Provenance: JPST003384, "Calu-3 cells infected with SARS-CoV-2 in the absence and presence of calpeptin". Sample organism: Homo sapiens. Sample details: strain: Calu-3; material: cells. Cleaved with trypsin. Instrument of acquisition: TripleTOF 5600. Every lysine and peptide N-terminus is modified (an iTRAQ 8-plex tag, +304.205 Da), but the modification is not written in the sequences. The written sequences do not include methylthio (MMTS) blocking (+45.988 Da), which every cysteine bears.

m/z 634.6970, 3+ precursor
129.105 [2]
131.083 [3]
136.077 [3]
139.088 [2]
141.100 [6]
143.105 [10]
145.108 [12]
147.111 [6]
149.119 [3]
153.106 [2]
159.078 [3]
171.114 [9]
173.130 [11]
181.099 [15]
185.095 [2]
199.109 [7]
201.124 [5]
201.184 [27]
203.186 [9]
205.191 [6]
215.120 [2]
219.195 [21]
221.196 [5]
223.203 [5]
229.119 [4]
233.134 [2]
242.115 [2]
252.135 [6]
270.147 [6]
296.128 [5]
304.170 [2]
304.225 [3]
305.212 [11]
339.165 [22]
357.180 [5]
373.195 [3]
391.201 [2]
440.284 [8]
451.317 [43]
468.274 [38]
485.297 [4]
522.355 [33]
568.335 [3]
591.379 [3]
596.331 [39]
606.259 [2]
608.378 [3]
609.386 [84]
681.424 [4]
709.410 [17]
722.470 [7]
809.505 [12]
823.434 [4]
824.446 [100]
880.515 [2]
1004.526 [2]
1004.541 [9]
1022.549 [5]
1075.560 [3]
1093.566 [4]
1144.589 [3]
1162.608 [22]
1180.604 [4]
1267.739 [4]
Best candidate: YQLDPTASISAK
Estimated probability: 99%
Formula: C71[13C]14H140N20[15N]2O26 | Theoretical neutral mass: 1901.0720 Da | Bonds covered: 10 of 11 | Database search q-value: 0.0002 | Protein match: Non-selective voltage-gated ion channel VDAC2 (VDAC2, P45880) | Residues: 236-247 | Observed mass: 1901.069 Da | Order not fixed by the main ion series: P5-T6
Annotated peaks:
mz,ion
451.317,y1 +K
522.355,y2 +A
609.386,y3 +S
722.470,y4 +I
809.505,y5 +S
468.274,b1 +Y
596.331,b2 +Q
709.410,b3 +L
824.446,b4 +D
1022.549,b6 +PT
1093.566,b7 +A
1180.604,b8 +S
591.379,y3-H2O
1004.541,b6-H2O
1075.560,b7-H2O
1162.608,b8-H2O
440.284,a1
568.335,a2
681.424,a3
171.114,internal PT-CO
173.130,internal SI-CO
199.109,internal PT
201.124,internal SI
229.119,internal LD
136.077,Imm-Y
305.212,whole tag